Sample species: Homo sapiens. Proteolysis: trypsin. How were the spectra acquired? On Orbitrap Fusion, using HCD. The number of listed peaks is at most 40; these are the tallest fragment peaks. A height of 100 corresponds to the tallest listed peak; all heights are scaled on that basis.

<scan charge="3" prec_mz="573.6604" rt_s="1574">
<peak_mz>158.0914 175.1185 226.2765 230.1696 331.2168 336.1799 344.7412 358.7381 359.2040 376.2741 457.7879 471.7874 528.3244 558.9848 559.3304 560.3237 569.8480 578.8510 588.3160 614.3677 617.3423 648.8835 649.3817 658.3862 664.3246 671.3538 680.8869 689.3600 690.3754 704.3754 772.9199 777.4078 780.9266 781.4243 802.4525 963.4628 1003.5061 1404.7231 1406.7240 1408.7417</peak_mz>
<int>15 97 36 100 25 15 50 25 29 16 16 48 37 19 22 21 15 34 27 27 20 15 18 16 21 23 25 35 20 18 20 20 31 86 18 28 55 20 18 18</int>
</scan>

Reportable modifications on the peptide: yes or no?
Yes. To report: a TMT 6/10/11-plex tag on the N-terminus and a TMT 6/10/11-plex tag on K2.

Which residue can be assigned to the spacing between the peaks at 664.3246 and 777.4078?
Gap 113.0832: leucine or isoleucine (L/I), residue mass 113.0841.

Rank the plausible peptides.
(tmt)-EK(tmt)PELTASTER
Certainty: firm

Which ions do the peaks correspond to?
158.0914 [y1-17] | 175.1185 [y1] | 230.1696 [intact tag] | 331.2168 [a1] | 358.7381 [b2^2] | 471.7874 [b4^2] | 528.3244 [b5^2] | 569.8480 [b6-18^2] | 578.8510 [b6^2] | 614.3677 [b7^2] | 648.8835 [b8-18^2] | 649.3817 [b8-17^2] | 664.3246 [y6] | 680.8869 [y10^2] | 772.9199 [b10^2] | 777.4078 [y7] | 1003.5061 [y9]

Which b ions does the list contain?
b2, b4, b5, b6, b7 and b10.

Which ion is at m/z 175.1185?
At m/z 175.1185 the ion is y1, which denotes the last residue (R), charge 1+.